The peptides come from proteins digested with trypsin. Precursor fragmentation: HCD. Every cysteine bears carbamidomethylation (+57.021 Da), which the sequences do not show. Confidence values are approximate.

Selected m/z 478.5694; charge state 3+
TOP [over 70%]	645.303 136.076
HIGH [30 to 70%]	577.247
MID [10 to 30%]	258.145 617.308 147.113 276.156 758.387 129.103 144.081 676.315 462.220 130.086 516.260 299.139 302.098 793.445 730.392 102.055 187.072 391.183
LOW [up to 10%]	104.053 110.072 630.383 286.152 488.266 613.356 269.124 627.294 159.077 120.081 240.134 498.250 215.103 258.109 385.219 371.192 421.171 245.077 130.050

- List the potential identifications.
  ERVMEIVDADEK
Assignment confidence: secure, 99%

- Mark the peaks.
  * 645.303 = b5
* 577.247 = y5
* 258.145 = y2-H2O
* 617.308 = a5
* 147.113 = y1
* 276.156 = y2
* 758.387 = b6
* 129.103 = y1-H2O
* 676.315 = y6
* 462.220 = y4
* 130.086 = y1-NH3
* 516.260 = b4
* 302.098 = internal DAD
* 730.392 = a6
* 102.055 = a1
* 187.072 = internal DA
* 391.183 = y3
* 104.053 = immonium M
* 286.152 = b2
* 488.266 = a4
* 269.124 = b2-NH3
* 627.294 = b5-H2O
* 159.077 = internal DA-CO
* 498.250 = b4-H2O
* 215.103 = internal VD
* 385.219 = b3
* 245.077 = internal DE

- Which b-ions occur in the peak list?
  b2, b3, b4, b5 and b6.